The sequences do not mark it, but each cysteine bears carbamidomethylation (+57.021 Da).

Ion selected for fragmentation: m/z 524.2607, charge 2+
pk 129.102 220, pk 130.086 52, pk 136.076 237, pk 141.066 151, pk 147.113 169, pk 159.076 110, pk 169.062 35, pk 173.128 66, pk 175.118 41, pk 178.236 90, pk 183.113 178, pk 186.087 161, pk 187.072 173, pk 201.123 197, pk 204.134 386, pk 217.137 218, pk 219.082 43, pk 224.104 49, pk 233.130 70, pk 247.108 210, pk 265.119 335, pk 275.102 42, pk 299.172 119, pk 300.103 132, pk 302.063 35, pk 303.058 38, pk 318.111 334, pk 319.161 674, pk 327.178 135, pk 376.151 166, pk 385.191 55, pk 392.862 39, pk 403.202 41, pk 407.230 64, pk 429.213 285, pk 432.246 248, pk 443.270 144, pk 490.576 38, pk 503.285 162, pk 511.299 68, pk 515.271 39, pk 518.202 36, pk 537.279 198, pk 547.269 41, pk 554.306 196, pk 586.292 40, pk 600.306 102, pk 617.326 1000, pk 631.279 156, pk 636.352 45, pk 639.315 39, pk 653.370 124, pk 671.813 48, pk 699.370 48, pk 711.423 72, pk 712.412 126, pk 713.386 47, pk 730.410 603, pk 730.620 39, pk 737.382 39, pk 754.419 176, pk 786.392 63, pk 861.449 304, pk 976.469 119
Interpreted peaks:
129.10	y1-18
130.09	y1-17
147.11	y1
159.08	a2
169.06	b2-18
186.09	NA internal
187.07	b2
204.13	y2
299.17	INA internal
300.10	b3-18
318.11	b3
319.16	y3
432.25	y4
503.29	y5
617.33	y6
713.39	y7-17
730.41	y7
861.45	y8
976.47	y9
Proposed peptide: ADMINALN[Deamidated]GK
Certainty: 0.99
Other possibilities: -
Modifications: deamidation on N8; Molecular formula: C43H74N12O16S; Calculated mass: 1046.5066 Da; Error: +0.2 ppm; Share of listed intensity explained: 52%; Bond coverage: 9 of 9; From protein: DNA polymerase alpha subunit B (LOC113498921, A0A7E5W2Z9); Residues: 325-334; Order taken from the database: none

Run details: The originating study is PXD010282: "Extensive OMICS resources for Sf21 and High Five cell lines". Species in the dataset: Spodoptera frugiperda and Trichoplusia ni. Recorded for this sample: strain: High Five; material: cells; extract: tryptic peptides, high pH reversed-phase prefractionated; method: MaxQuant Andromeda peak list, HCD FTMS. The proteins had been digested by trypsin. Peaks come from MaxQuant's processed lists, in which most multiply charged fragments are given as 1+.